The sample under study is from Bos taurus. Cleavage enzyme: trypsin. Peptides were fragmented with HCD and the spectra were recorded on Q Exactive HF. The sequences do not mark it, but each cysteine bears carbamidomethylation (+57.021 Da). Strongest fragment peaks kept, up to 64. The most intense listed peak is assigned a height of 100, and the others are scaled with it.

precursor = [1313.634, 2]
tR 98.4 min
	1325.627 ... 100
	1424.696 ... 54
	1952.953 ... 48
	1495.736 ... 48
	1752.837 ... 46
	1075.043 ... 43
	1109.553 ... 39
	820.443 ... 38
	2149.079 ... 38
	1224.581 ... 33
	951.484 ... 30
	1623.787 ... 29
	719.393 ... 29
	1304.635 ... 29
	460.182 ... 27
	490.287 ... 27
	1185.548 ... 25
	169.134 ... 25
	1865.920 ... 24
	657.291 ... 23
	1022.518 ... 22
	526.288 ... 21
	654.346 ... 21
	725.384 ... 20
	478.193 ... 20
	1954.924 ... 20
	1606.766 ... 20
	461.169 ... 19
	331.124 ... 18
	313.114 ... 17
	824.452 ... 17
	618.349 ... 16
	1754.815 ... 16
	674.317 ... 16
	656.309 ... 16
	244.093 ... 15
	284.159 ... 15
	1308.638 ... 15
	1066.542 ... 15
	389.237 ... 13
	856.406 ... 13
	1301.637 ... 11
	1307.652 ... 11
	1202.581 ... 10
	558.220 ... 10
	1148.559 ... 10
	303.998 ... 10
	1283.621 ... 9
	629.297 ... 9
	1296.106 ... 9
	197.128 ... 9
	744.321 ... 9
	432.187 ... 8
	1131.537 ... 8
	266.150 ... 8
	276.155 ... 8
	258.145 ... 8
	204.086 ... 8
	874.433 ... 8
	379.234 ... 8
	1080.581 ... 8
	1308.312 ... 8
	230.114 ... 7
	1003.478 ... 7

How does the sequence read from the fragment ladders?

The precursor at m/z 1313.634 with charge 2+ has a neutral mass of 2625.253 Da.

y ladder from the C-terminus, baseline water + proton = 19.018:
y2 276.155: +257.137 = a gap consistent with E + K, or R + T
y3 389.237: +113.082 = L/I
y4 490.287: +101.050 = T
y5 618.349: +128.062 = Q
y6 719.393: +101.044 = T
y7 820.443: +101.050 = T
y8 951.484: +131.041 = M
y9 1022.518: +71.034 = A
y10 1109.553: +87.035 = S
y11 1224.581: +115.028 = D
y12 1325.627: +101.046 = T
y13 1424.696: +99.069 = V
y14 1495.736: +71.040 = A
y15 1623.787: +128.051 = Q
y16 1752.837: +129.050 = E
y17 1865.920: +113.083 = L/I
y18 1952.953: +87.033 = S
y20 2149.079: +196.126 = a gap consistent with P + V
Remaining mass between the last y ion and MH+: 477.18 = an unassigned stretch

Stepping through the b ions from the N-terminus, beginning from a proton (1.007):
b2 244.093: +243.086 = a gap consistent with D + Q, or E + N, or G + W
b3 331.124: +87.031 = S
b4 478.193: +147.069 = F
b6 674.317: +196.124 = a gap consistent with P + V
b8 874.433: +200.116 = a gap consistent with L/I + S, or T + V
b9 1003.478: +129.045 = E
b10 1131.537: +128.059 = Q
b11 1202.581: +71.044 = A
b12 1301.637: +99.056 = V

Result: [243.086 Da]SF[196.124 Da]SLEQAVTDSAMTTQTL[257.137 Da], incomplete where a mass is shown. L stands for leucine or isoleucine, which have the same mass.

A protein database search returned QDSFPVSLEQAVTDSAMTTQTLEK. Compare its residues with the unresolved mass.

243.086 Da is QD, whose residues add up to 243.086.
196.124 Da is PV, whose residues add up to 196.121.
257.137 Da is EK, whose residues add up to 257.138.
Its calculated mass is 2625.248 Da, and the precursor gives 2625.253.

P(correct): 99%
Matched peaks: 169.13: internal-PV-CO, 197.13: internal-PV, 230.11: internal-TQ, 244.09: b2, 258.15: y2-H2O, 266.15: internal-PVS-H2O, 276.16: y2, 284.16: internal-PVS, 313.11: b3-H2O, 331.12: b3, 389.24: y3, 460.18: b4-H2O, 461.17: b4-NH3, 478.19: b4, 490.29: y4, 526.29: internal-PVSLE, 558.22: b5-NH3, 618.35: y5, 654.35: internal-PVSLEQ, 656.31: b6-H2O, 657.29: b6-NH3, 674.32: b6, 719.39: y6, 744.32: b7-NH3, 820.44: y7, 874.43: b8, 951.48: y8, 1003.48: b9, 1022.52: y9, 1066.54: y20-NH3^2, 1075.04: y20^2, 1109.55: y10, 1131.54: b10, 1148.56: y21^2, 1185.55: b11-NH3, 1202.58: b11, 1224.58: y11, 1283.62: b12-H2O, 1301.64: b12, 1304.64: precursor-H2O^2, 1325.63: y12, 1424.70: y13, 1495.74: y14, 1606.77: y15-NH3, 1623.79: y15, 1752.84: y16, 1865.92: y17, 1952.95: y18, 2149.08: y20